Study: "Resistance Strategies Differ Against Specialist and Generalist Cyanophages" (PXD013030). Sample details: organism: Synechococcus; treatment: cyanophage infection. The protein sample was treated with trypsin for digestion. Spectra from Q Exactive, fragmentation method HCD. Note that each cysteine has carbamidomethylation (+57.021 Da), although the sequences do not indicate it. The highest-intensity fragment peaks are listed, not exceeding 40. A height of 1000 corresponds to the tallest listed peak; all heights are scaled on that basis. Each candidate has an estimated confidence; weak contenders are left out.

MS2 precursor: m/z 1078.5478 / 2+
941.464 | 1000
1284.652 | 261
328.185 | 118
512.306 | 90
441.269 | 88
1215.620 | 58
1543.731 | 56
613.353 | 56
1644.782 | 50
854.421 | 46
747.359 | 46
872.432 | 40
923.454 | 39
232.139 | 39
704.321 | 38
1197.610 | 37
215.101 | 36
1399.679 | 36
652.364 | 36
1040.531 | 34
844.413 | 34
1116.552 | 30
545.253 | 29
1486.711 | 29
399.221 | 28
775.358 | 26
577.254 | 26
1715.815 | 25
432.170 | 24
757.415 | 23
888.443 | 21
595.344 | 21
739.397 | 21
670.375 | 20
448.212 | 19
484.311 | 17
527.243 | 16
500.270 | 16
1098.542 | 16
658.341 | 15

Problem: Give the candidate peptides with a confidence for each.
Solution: DVILATGSDPFVPPGIETDGR - 99%

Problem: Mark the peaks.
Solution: [(941.464, "y9+"), (1284.652, "y12+"), (328.185, "b3+"), (512.306, "b5+"), (441.269, "b4+"), (1215.620, "b12+"), (1543.731, "y15+"), (613.353, "b6+"), (1644.782, "y16+"), (854.421, "b9-H2O+"), (747.359, "y7+"), (872.432, "b9+"), (923.454, "y9-H2O+"), (232.139, "y2+"), (1197.610, "b12-H2O+"), (215.101, "b2+"), (1399.679, "y13+"), (652.364, "b7-H2O+"), (1040.531, "y10+"), (844.413, "y8+"), (1116.552, "b11+"), (1486.711, "y14+"), (577.254, "y5+"), (1715.815, "y17+"), (595.344, "b6-H2O+"), (739.397, "b8-H2O+"), (670.375, "b7+"), (448.212, "y4+"), (484.311, "a5+"), (1098.542, "b11-H2O+")]

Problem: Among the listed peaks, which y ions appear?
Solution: y2, y4, y5, y7, y8, y9, y10, y12, y13, y14, y15, y16 and y17.

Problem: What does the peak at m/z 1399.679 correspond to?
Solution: That's y13+ at m/z 1399.679, in other words the last 13 residues (DPFVPPGIETDGR), charge 1+.

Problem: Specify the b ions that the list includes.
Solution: b2, b3, b4, b5, b6, b7, b9, b11 and b12.

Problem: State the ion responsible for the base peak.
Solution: m/z 941.464 represents y9+, namely the last 9 residues (PPGIETDGR), charge 1+.